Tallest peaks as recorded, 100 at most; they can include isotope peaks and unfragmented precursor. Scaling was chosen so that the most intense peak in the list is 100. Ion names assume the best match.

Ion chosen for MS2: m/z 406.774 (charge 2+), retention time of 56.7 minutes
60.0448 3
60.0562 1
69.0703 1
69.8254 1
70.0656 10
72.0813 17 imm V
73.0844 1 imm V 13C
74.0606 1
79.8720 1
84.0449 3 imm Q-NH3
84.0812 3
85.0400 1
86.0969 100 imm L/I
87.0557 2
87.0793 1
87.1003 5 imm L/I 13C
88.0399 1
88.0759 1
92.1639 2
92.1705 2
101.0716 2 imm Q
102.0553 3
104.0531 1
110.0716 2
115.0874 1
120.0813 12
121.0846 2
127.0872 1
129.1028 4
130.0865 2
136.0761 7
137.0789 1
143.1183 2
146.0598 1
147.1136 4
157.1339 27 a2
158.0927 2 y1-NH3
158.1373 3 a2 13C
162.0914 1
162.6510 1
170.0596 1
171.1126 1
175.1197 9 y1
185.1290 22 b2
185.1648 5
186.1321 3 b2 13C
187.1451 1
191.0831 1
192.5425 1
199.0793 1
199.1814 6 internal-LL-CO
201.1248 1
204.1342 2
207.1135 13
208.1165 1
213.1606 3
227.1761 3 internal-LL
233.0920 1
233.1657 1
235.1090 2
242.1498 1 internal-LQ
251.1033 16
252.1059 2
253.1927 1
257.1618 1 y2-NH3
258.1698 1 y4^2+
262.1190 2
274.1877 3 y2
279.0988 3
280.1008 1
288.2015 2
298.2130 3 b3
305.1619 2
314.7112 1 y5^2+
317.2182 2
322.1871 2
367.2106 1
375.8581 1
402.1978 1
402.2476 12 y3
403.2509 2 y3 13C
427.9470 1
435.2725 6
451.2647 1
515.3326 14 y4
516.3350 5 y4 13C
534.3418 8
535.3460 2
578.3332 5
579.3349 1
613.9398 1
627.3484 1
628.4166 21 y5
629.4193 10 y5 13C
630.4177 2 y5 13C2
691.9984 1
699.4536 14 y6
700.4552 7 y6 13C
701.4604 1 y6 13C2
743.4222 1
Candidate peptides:
* LALLQVR [99%]
Modified residues: none
Calculated monoisotopic mass: 811.5280 Da
Share of listed intensity explained: 64%
Cleavages seen: 6 of 6
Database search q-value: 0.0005
Observed mass: 811.533 Da
Residues the ladder does not order: none

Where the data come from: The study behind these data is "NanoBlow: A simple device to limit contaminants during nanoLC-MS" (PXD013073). Sample from Mus musculus. Experimental condition: material: brain tryptic digest; dose: 100 ng peptide injected. The protease here was trypsin. Mass spectrometer Q Exactive, fragmentation HCD.